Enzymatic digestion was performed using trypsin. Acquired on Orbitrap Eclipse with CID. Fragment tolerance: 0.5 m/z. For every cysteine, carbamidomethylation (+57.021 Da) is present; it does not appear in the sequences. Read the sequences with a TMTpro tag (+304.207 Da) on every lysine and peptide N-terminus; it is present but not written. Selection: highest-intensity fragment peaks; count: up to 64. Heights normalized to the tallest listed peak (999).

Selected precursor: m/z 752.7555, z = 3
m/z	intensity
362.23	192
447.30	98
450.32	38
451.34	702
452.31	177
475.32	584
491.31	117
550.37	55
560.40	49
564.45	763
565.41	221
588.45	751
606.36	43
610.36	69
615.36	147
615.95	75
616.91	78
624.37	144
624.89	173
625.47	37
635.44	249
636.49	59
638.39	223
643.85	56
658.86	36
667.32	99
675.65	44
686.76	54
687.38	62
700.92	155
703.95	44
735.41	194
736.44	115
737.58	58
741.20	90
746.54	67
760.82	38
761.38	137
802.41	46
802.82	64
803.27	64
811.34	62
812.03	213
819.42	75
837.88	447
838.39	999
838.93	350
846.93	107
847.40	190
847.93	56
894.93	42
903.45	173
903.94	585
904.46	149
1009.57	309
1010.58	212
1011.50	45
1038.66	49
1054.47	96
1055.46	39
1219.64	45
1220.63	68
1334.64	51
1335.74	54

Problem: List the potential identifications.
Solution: AVFNDGTPIDWTAIK
Assignment confidence: secure

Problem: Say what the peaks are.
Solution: a_2 at 447.30, y_1 at 451.34, y_1 isotope at 452.31, b_2 at 475.32, y_2 at 564.45, y_2 isotope at 565.41, b_9++ at 610.36, y_8-H2O++ at 615.36, y_8++ at 624.37, y_3 at 635.44, y_3 isotope at 636.49, b_10-H2O++ at 658.86, y_11++ or b_11++ at 761.38, b_12-H2O++ at 802.41, b_12++ at 811.34, b_13-H2O++ at 837.88, b_13++ at 847.40, b_14++ at 903.94, b_7 at 1009.57, b_7 isotope at 1010.58, b_9 at 1219.64, b_10 at 1334.64